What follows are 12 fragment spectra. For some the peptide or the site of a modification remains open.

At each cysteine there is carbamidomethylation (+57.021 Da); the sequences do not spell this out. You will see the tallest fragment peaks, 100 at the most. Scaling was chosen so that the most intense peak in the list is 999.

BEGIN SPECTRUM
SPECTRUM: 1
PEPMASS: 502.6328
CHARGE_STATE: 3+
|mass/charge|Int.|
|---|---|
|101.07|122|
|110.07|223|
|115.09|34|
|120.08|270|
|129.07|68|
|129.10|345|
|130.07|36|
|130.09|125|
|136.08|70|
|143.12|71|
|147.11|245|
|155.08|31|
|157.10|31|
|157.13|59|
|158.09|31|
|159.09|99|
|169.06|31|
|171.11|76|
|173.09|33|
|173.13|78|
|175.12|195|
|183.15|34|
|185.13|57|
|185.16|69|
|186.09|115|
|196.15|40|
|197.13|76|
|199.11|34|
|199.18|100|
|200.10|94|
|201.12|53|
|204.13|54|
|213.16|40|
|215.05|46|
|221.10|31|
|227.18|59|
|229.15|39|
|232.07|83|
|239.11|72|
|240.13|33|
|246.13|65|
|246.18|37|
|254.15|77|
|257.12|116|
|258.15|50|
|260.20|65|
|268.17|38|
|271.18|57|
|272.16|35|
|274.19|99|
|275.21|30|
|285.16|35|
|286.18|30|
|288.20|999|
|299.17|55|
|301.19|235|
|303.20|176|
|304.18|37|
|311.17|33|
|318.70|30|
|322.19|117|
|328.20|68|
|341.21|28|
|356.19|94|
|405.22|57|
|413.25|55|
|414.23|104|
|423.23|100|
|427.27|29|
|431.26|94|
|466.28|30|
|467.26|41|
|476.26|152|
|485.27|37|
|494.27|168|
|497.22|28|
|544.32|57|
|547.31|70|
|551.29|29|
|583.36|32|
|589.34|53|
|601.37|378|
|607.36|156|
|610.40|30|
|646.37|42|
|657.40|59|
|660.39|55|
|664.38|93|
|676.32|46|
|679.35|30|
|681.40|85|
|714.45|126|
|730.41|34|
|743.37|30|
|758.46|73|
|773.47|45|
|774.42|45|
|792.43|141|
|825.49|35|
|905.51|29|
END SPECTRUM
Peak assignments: 147.11 y1 +K | 246.18 y2 +V | 303.20 y3 +G | 431.26 y4 +Q | 601.37 y6 +VA | 301.19 y6^2+ | 714.45 y7 +I | 185.13 b2 +AL | 322.19 b3 +H | 423.23 b4 +T | 494.27 b5 +A | 607.36 b6 +L | 664.38 b7 +G | 792.43 b8 +Q | 129.10 y1-H2O | 130.09 y1-NH3 | 229.15 y2-NH3 | 286.18 y3-NH3 | 413.25 y4-H2O | 414.23 y4-NH3 | 485.27 y5-NH3 | 825.49 y8-NH3 | 405.22 b4-H2O | 476.26 b5-H2O | 589.34 b6-H2O | 646.37 b7-H2O | 774.42 b8-H2O | 157.13 a2 | 466.28 a5 | 257.12 internal AQG | 285.16 internal QGV | 299.17 internal LGQ | 356.19 internal VAQG | 101.07 immonium Q | 110.07 immonium H
Sequences that fit:
  ALHTALGQIVAQGVK | very strong
Modifications: none
Molecular formula: C67H116N20O19
Neutral mass: 1504.877 Da

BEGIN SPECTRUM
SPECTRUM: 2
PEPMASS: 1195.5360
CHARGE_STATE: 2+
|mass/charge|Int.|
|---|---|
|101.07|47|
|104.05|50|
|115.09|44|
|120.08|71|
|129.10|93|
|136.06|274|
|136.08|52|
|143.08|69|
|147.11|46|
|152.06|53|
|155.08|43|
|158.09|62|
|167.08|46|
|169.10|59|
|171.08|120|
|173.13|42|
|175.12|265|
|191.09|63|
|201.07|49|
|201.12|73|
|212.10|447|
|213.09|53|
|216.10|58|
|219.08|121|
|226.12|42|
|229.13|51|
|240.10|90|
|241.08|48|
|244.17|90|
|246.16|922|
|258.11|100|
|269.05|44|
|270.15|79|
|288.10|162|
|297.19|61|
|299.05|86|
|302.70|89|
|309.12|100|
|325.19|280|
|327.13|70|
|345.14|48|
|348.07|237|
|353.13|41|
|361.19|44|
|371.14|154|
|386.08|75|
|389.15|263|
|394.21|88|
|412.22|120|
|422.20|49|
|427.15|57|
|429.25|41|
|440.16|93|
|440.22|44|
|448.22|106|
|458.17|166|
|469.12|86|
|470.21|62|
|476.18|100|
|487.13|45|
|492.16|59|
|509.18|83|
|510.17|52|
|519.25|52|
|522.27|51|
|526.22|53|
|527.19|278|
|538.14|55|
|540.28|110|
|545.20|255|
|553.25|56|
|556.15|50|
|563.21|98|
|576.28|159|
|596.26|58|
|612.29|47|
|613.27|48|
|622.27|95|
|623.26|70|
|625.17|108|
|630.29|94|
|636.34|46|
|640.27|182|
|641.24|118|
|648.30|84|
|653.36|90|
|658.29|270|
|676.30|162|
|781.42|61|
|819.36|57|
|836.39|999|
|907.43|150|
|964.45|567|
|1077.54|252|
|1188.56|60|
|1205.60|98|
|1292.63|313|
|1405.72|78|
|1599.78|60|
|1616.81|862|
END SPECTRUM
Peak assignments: 175.12 y1 +R | 246.16 y2 +A | 448.22 y4 +SD | 519.25 y5 +A | 576.28 y6 +G | 836.39 y8 +PY | 907.43 y9 +A | 964.45 y10 +G | 1077.54 y11 +L | 1205.60 y12 +Q | 1292.63 y13 +S | 1405.72 y14 +I | 1616.81 y16 +PN | 219.08 b2 +SM | 386.08 b3 +S(+79.97) | 487.13 b4 +T | 158.09 y1-NH3 | 229.13 y2-NH3 | 819.36 y8-NH3 | 1188.56 y12-NH3 | 1599.78 y16-NH3 | 201.07 b2-H2O | 288.10 b3-H3PO4 | 389.15 b4-H3PO4 | 469.12 b4-H2O | 476.18 b5-H3PO4 | 556.15 b5-H2O | 563.21 b6-H3PO4 | 676.30 b7-H3PO4 | 191.09 a2 | 169.10 internal AP | 173.13 internal SI-CO | 201.12 internal SI | 212.10 internal PN | 216.10 internal SQ | 226.12 internal GAP | 269.05 internal S(+79.97)T | 299.05 internal MS(+79.97) | 325.19 internal IPN | 345.14 internal ASDA | 412.22 internal SIPN | 540.28 internal PNISQ | 653.36 internal PNISQL | 101.07 immonium Q | 104.05 immonium M | 136.08 immonium Y
Sequences that fit:
  SMS(+79.97)TSSIPNISQLGAPYGASDAR | strong
  S(+79.97)MSTSSIPNISQLGAPYGASDAR | very weak
The fragments leave the site open.
Modifications: phosphorylation on S3
Molecular formula: C96H157N28O39PS
Neutral mass: 2389.057 Da

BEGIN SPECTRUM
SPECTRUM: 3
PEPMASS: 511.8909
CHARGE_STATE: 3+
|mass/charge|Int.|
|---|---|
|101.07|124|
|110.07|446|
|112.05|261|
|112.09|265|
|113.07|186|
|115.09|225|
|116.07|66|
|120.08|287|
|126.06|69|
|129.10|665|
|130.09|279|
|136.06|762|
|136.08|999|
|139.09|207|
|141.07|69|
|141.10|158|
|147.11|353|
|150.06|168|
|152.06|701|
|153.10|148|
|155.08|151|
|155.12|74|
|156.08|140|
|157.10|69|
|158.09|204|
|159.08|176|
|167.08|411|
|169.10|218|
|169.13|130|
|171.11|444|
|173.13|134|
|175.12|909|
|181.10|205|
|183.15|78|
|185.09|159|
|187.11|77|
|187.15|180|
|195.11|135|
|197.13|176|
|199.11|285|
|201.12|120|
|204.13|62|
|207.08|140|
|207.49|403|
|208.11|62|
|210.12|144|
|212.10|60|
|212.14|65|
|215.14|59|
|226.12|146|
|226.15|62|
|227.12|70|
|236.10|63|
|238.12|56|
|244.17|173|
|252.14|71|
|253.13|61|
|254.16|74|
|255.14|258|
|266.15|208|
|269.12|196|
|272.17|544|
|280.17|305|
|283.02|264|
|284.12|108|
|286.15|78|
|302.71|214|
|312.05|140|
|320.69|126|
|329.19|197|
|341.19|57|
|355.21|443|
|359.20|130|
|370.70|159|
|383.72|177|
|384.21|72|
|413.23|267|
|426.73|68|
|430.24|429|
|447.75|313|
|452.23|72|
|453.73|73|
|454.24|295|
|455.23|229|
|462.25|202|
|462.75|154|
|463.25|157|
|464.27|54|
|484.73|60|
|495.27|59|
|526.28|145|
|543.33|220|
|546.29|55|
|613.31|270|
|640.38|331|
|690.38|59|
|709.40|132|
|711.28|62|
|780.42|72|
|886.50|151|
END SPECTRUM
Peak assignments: 175.12 y1 +R | 272.17 y2 +P | 711.28 y6 | 201.12 b2 +IS | 158.09 y1-NH3 | 254.16 y2-H2O | 255.14 y2-NH3 | 341.19 y3-H3PO4 | 455.23 y4-H3PO4 | 526.28 y5-H3PO4 | 613.31 y6-H3PO4 | 173.13 a2 | 112.09 immonium R-NH3 | 136.08 immonium Y
Sequences that fit:
  ISVDSSAYSANS(+79.97)PR | strong
  ISVDSSAYS(+79.97)ANSPR | very weak
The fragments leave the site open.
Modifications: phosphorylation on S12
Molecular formula: C60H97N18O27P
Neutral mass: 1532.651 Da

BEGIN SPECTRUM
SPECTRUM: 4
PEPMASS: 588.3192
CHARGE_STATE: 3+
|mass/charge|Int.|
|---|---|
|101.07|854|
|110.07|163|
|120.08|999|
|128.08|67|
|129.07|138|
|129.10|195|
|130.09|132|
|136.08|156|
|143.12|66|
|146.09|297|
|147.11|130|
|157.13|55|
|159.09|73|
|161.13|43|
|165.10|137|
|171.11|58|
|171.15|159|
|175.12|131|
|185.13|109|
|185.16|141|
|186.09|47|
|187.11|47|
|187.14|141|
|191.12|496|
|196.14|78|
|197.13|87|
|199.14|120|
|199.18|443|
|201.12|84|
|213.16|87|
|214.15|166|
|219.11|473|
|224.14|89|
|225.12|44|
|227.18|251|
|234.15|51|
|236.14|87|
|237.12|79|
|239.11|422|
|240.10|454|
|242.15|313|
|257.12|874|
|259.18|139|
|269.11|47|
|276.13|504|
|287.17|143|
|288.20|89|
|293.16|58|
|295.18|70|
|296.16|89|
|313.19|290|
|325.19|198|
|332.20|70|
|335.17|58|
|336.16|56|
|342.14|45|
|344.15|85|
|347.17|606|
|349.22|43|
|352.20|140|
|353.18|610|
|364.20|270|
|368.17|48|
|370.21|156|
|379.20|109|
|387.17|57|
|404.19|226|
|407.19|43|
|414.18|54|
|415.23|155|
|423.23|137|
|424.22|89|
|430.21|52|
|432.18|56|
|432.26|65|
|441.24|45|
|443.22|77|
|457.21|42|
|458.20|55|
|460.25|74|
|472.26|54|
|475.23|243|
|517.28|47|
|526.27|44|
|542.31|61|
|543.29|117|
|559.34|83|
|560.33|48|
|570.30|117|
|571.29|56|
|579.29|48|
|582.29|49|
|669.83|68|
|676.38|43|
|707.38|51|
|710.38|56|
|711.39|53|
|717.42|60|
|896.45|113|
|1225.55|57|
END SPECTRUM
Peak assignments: 147.11 y1 +K | 234.15 y2 +S | 582.29 y5 +ANY | 710.38 y6 +K | 896.45 y8 +AD | 1225.55 y11 +DDV | 669.83 y12^2+ +L | 227.18 b2 +LL | 129.10 y1-H2O | 130.09 y1-NH3 | 379.20 y3-H2O | 199.18 a2 | 136.08 immonium Y
Sequences that fit:
  LLVVLDDVADKANYSK | strong
Modifications: none
Molecular formula: C79H131N19O26
Neutral mass: 1761.936 Da

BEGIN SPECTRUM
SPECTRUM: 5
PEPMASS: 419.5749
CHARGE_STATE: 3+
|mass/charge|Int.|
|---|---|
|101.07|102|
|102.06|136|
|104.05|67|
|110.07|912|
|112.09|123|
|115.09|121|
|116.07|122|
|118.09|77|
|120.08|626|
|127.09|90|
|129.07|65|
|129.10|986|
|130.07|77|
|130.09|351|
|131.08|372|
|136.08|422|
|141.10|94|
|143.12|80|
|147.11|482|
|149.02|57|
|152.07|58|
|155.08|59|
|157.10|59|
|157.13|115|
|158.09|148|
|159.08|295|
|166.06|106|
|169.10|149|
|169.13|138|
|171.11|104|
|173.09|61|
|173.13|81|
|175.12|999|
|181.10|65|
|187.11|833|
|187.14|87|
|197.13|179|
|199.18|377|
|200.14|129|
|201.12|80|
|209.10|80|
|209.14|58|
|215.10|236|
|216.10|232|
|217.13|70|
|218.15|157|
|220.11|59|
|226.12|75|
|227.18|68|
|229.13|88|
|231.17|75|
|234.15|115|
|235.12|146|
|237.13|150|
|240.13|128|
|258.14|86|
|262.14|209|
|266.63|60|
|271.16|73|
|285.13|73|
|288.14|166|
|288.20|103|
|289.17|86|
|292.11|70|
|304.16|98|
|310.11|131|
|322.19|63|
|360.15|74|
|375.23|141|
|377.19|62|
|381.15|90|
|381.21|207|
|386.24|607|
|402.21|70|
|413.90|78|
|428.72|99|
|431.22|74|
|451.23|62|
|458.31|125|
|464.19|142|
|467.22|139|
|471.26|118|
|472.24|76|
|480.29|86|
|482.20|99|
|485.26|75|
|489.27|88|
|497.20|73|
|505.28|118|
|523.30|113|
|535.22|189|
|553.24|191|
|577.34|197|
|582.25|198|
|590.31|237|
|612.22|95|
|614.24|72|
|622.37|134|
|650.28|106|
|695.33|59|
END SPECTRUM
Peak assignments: 175.12 y1 +R | 288.20 y2 +I | 458.31 y4 +GL | 271.16 b4^2+ | 428.72 b7^2+ +EEG | 485.26 b8^2+ +L | 158.09 y1-NH3 | 127.09 b2-NH3^2+ | 413.90 prec-NH3^3+ | 102.06 immonium E | 112.09 immonium R-NH3
Sequences that fit:
  RLRDEEGLIR | strong
Modifications: none
Molecular formula: C52H93N19O17
Neutral mass: 1255.703 Da

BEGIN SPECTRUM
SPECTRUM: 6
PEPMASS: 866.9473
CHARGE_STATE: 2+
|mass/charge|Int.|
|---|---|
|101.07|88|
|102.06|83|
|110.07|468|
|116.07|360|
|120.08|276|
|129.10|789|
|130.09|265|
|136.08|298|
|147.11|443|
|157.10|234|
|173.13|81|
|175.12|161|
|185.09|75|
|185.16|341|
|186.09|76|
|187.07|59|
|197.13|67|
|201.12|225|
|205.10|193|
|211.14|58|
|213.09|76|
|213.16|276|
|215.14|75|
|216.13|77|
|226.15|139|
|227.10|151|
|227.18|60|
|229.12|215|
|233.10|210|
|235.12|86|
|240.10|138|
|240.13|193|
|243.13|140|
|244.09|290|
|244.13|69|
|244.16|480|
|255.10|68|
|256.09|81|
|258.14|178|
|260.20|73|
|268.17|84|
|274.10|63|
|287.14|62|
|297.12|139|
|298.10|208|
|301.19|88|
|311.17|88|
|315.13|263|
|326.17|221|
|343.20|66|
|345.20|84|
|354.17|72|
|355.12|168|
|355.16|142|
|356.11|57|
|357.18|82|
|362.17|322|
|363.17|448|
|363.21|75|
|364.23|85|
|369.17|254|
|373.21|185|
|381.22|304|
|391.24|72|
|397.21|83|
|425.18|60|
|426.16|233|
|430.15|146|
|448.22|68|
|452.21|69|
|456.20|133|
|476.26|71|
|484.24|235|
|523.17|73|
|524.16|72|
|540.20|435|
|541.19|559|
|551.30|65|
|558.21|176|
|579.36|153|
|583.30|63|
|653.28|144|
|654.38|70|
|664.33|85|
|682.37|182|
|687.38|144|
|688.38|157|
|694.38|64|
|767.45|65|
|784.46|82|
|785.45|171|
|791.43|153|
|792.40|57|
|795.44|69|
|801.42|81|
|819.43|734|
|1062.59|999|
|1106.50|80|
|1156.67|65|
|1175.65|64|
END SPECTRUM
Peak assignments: 147.11 y1 +K | 244.16 y2 +P | 381.22 y3 +H | 579.36 y5 +VV | 694.38 y6 +D | 795.44 y7 +T | 1062.59 y10 +PGL | 186.09 b2 +QG | 315.13 b3 +E | 558.21 b5 +QD | 129.10 y1-H2O | 130.09 y1-NH3 | 226.15 y2-H2O | 363.21 y3-H2O | 297.12 b3-H2O | 298.10 b3-NH3 | 425.18 b4-H2O | 426.16 b4-NH3 | 540.20 b5-H2O | 541.19 b5-NH3 | 653.28 b6-H2O | 101.07 a1 | 287.14 a3 | 268.17 internal IPG | 326.17 internal DIP | 357.18 internal QDI | 430.15 internal GEQD | 484.24 internal PGLTD | 583.30 internal PGLTDV | 102.06 immonium E | 110.07 immonium H
Sequences that fit:
  QGEQDIPGLTDVVHPK | very strong
Modifications: none
Molecular formula: C75H121N21O26
Neutral mass: 1731.880 Da

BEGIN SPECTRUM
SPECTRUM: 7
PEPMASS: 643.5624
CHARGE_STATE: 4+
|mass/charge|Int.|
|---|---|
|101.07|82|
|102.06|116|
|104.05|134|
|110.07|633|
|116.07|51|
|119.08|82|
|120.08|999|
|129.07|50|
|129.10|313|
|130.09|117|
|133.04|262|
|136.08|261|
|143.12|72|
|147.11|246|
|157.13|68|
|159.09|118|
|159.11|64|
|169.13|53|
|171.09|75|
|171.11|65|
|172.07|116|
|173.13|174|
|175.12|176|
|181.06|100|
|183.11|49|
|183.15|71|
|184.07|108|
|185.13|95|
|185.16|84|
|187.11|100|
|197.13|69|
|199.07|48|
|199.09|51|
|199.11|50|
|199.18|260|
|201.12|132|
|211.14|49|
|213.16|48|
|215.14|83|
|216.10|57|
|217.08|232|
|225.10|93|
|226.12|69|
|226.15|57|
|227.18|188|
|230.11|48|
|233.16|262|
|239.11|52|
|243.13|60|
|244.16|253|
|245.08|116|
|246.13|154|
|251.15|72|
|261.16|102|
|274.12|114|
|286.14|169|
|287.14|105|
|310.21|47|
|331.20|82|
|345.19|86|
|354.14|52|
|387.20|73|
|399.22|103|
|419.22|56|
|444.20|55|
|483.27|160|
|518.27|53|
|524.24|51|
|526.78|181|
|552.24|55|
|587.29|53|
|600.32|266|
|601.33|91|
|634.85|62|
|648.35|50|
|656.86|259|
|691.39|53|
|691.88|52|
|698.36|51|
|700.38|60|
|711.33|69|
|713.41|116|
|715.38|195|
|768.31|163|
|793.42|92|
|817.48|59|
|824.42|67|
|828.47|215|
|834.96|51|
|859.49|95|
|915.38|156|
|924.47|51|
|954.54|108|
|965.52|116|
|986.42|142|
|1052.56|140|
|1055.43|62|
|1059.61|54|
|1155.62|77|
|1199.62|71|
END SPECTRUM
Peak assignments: 147.11 y1 +K | 331.20 y3 +PS | 715.38 y6 +NNR | 828.47 y7 +L | 965.52 y8 +H | 483.27 y8^2+ | 1052.56 y9 +S | 526.78 y9^2+ | 1199.62 y10 +F | 600.32 y10^2+ | 656.86 y11^2+ +L | 713.41 y12^2+ +L | 793.42 y13^2+ +C | 245.08 b2 +DE | 552.24 b5 +GLH | 768.31 b7 +TD | 915.38 b8 +F | 986.42 b9 +A | 129.10 y1-H2O | 130.09 y1-NH3 | 698.36 y6-NH3 | 518.27 y9-NH3^2+ | 648.35 y11-NH3^2+ | 217.08 a2 | 524.24 a5 | 143.12 internal GL-CO | 171.11 internal GL | 199.18 internal LL-CO | 225.10 internal SH | 227.18 internal LL | 233.16 internal LF-CO | 239.11 internal HT | 246.13 internal CL-CO | 251.15 internal LH | 261.16 internal LF | 274.12 internal CL | 387.20 internal CLL | 102.06 immonium E | 110.07 immonium H | 120.08 immonium F | 133.04 immonium C(cam)
Sequences that fit:
  DEGLHTDFACLLFSHLNNRPSK | very strong
Modifications: only the fixed ones
Molecular formula: C112H171N33O35S
Neutral mass: 2570.220 Da

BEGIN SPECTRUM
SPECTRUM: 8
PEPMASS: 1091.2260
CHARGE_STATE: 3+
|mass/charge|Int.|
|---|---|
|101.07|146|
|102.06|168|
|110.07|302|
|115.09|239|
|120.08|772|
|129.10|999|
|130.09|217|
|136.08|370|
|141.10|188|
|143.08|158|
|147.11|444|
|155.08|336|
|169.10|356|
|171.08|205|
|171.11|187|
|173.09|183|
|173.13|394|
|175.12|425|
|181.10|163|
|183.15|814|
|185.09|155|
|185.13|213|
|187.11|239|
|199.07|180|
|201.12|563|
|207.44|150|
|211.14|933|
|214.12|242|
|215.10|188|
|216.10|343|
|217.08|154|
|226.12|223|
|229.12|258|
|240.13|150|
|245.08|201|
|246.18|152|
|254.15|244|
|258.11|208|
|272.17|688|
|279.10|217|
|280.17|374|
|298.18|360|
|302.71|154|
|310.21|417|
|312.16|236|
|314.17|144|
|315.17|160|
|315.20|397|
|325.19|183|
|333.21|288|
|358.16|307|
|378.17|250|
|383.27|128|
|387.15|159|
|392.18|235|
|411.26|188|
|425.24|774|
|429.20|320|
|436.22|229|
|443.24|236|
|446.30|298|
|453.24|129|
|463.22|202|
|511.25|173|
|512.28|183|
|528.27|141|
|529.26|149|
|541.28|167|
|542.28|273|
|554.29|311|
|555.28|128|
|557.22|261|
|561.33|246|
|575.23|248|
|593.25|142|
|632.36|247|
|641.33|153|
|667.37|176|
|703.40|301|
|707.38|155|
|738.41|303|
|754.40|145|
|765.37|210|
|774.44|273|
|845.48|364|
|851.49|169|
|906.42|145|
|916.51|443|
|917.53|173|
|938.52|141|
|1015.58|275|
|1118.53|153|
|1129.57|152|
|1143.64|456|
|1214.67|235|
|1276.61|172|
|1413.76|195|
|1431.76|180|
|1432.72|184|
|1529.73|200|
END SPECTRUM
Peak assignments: 147.11 y1 +K | 315.20 y3 +PA | 906.42 y8 | 1276.61 y12 | 1529.73 y15 +PGV | 765.37 y15^2+ | 201.12 b2 +LS | 298.18 b3 +P | 411.26 b4 +L | 754.40 b7 +VDE | 938.52 b9 +LA | 1214.67 b11 +LY | 129.10 y1-H2O | 130.09 y1-NH3 | 554.29 y11-H3PO4^2+ | 1431.76 y15-H3PO4 | 280.17 b3-H2O | 173.13 a2 | 383.27 a4 | 102.06 immonium E | 110.07 immonium H | 136.08 immonium Y
Sequences that fit:
  LSPLVDELALYDVVNTPGVAADLSHISS(+79.97)PAK | weak
  LSPLVDELALYDVVNTPGVAADLSHIS(+79.97)SPAK | very weak
  LSPLVDELALYDVVNTPGVAADLS(+79.97)HISSPAK | very weak
The fragments leave the site open.
Neutral mass: 3270.656 Da

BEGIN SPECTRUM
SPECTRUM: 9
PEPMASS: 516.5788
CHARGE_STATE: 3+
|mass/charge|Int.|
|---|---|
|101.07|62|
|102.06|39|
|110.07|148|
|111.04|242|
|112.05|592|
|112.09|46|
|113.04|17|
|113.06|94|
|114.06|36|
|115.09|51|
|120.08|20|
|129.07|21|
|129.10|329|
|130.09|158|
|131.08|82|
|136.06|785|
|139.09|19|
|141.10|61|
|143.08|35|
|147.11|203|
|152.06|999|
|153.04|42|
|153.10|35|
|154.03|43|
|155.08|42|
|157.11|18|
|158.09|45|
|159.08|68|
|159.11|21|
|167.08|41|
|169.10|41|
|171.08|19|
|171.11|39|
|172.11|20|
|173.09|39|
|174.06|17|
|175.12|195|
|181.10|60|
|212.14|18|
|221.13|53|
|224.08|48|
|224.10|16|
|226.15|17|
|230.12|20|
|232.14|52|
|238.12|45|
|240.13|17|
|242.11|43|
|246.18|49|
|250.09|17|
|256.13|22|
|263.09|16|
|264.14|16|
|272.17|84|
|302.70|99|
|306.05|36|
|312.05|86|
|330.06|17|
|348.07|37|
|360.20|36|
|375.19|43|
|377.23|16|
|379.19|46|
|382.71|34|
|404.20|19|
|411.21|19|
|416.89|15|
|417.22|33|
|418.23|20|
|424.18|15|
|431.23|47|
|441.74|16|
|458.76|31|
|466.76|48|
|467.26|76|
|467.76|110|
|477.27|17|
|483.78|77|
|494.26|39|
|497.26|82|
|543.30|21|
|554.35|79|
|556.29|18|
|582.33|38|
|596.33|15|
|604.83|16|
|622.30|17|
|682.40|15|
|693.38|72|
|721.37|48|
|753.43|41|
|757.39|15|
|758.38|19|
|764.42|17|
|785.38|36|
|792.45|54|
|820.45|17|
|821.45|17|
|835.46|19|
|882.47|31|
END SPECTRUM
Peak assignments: 175.12 y1 +R | 272.17 y2 +P | 554.35 y5 +GPK | 682.40 y6 +Q | 753.43 y7 +A | 377.23 y7^2+ | 882.47 y8 +E | 441.74 y8^2+ | 556.29 y10^2+ +TQ | 604.83 y11^2+ +P | 159.08 b2 +SA | 157.11 y1-H2O | 158.09 y1-NH3 | 497.26 y9-NH3^2+ | 242.11 b3-H3PO4 | 131.08 a2 | 101.07 immonium Q | 102.06 immonium E | 112.09 immonium R-NH3
Sequences that fit:
  SAT(+79.97)PTQEAQGPKPR | strong
Modifications: phosphorylation on T3
Molecular formula: C61H103N20O25P
Neutral mass: 1546.715 Da

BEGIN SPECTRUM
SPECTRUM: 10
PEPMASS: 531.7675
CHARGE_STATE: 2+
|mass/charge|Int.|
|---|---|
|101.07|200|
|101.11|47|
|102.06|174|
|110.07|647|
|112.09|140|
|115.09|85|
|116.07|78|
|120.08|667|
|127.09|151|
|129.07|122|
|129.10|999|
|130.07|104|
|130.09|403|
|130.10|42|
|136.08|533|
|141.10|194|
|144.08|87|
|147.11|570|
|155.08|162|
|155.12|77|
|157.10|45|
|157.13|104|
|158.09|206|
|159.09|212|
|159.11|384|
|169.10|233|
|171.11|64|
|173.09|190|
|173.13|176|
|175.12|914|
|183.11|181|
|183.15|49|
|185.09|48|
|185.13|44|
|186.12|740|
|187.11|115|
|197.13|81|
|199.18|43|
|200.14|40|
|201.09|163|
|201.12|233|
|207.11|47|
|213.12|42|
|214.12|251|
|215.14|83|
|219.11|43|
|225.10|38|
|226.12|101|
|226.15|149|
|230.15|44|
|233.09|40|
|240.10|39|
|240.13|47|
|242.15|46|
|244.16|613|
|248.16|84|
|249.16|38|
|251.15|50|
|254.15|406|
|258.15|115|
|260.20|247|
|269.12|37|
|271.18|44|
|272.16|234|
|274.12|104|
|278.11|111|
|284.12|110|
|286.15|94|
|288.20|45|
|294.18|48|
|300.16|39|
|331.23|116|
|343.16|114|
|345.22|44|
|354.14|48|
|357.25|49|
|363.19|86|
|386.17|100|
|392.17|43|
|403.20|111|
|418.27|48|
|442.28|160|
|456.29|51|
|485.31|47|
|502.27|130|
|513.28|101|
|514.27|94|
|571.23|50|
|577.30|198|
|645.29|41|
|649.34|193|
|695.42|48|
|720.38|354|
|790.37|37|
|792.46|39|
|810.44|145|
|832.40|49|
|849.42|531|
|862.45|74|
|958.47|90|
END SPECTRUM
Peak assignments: 175.12 y1 +R | 403.20 y3 +NN | 502.27 y4 +V | 649.34 y5 +F | 720.38 y6 +A | 849.42 y7 +E | 214.12 b2 +NV | 343.16 b3 +E | 158.09 y1-NH3 | 386.17 y3-NH3 | 832.40 y7-NH3 | 186.12 a2 | 102.06 immonium E | 112.09 immonium R-NH3 | 120.08 immonium F
Sequences that fit:
  NVEAFVNNR | very strong
Modifications: none
Molecular formula: C45H71N15O15
Neutral mass: 1061.520 Da

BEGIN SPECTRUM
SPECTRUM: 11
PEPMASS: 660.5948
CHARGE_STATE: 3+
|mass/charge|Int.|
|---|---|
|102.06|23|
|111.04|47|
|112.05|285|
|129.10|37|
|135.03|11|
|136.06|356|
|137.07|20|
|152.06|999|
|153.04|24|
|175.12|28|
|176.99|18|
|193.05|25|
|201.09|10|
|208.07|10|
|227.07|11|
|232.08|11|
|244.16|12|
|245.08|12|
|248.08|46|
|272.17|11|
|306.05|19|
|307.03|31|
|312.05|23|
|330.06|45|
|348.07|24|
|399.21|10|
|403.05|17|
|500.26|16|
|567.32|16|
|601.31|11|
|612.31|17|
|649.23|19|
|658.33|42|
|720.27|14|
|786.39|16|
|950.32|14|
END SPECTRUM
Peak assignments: 175.12 y1 +R | 399.21 y3 +SH | 500.26 y4 +T | 601.31 y5 +T | 658.33 y6 +G | 786.39 y8 +GA | 649.23 b5 | 720.27 b6 +A | 950.32 b8 +DD | 102.06 immonium E
Sequences that fit:
  (-17.03)-QRT(+79.97)AEADDEDGAGTTSHR | strong
Modifications: cyclisation to pyroglutamate on the N-terminus and phosphorylation on T3
Molecular formula: C73H115N26O37P
Neutral mass: 1978.763 Da

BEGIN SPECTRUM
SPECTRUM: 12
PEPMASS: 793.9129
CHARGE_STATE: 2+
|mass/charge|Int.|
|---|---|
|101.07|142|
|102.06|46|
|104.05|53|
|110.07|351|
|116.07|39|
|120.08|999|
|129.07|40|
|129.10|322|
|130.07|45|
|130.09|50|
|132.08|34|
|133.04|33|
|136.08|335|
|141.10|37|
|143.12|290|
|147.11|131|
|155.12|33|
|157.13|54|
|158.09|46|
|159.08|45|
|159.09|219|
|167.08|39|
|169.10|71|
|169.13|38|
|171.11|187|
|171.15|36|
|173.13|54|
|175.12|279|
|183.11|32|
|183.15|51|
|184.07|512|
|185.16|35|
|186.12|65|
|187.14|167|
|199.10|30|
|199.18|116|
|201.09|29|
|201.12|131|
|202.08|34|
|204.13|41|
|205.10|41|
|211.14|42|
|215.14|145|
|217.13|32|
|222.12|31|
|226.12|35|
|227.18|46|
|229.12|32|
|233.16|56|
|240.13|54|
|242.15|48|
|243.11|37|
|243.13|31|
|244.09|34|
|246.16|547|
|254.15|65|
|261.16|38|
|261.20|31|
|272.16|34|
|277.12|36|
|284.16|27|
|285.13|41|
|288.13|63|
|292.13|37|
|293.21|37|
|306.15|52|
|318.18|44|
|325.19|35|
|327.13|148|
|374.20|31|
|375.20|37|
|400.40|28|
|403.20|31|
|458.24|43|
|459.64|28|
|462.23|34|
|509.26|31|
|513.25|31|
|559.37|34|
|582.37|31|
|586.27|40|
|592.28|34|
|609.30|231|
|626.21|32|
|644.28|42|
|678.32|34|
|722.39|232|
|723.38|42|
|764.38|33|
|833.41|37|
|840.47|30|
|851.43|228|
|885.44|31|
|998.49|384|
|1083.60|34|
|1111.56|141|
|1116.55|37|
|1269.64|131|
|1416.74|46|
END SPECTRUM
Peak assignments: 175.12 y1 +R | 246.16 y2 +A | 462.23 y4 +TD | 609.30 y5 +F | 722.39 y6 +L | 851.43 y7 +E | 998.49 y8 +F | 1111.56 y9 +L | 1269.64 y11 +GT | 1416.74 y12 +F | 171.11 b2 +GL | 318.18 b3 +F | 375.20 b4 +G | 158.09 y1-NH3 | 592.28 y5-NH3 | 833.41 y7-H2O | 458.24 b5-H2O | 143.12 a2 | 159.08 internal GT | 187.14 internal TL-CO | 205.10 internal FG | 215.14 internal TL | 233.16 internal LF-CO | 243.13 internal EL | 254.15 internal GTL-H2O | 261.16 internal LF | 272.16 internal GTL | 277.12 internal FE | 288.13 internal FGT-H2O | 306.15 internal FGT | 102.06 immonium E | 120.08 immonium F
Sequences that fit:
  GLFGTLFELFTDAR | very strong
Modifications: none
Molecular formula: C75H111N17O21
Neutral mass: 1585.811 Da

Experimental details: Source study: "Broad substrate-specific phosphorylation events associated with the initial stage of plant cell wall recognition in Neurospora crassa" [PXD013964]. Biological source: Neurospora crassa. The protease here was trypsin. The instrument was Q Exactive.